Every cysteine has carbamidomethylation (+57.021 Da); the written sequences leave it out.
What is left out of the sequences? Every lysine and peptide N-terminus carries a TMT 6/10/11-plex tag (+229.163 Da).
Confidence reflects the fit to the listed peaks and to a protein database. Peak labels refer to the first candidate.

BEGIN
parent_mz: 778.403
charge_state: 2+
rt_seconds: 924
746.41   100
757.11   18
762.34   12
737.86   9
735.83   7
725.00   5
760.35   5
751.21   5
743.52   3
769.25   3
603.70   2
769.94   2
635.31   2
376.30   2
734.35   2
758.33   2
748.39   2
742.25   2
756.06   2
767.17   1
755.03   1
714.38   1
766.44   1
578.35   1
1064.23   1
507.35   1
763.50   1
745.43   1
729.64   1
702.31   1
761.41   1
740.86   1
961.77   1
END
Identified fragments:
y5-NH3 760.35
b5-NH3 762.34
a5 751.21
precursor-H2O^2 769.25
b5-NH3 isotope 763.50
Peptide call: SNNSM[+15.9949]AQAMK (confidence 0.90)
Modified residues: oxidation on M5 | Molecular formula: C57[13C]8H112N16[15N]2O21S2 | From protein: Charged multivesicular body protein 2a (CHMP2A, O43633) | Residues: 95-104 | Species: Homo sapiens | Stretches of unproven order: S1-K10

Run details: This sample is of Homo sapiens origin. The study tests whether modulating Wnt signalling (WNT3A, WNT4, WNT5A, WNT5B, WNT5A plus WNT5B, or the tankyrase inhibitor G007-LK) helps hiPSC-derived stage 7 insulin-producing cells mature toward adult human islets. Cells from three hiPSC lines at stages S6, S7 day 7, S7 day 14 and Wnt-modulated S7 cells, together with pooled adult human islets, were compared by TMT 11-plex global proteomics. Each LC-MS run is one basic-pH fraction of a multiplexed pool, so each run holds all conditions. The protease used was trypsin. Instrument: Orbitrap Fusion (fragmentation by CID). MS2 resolution: low (0.5 m/z tolerance).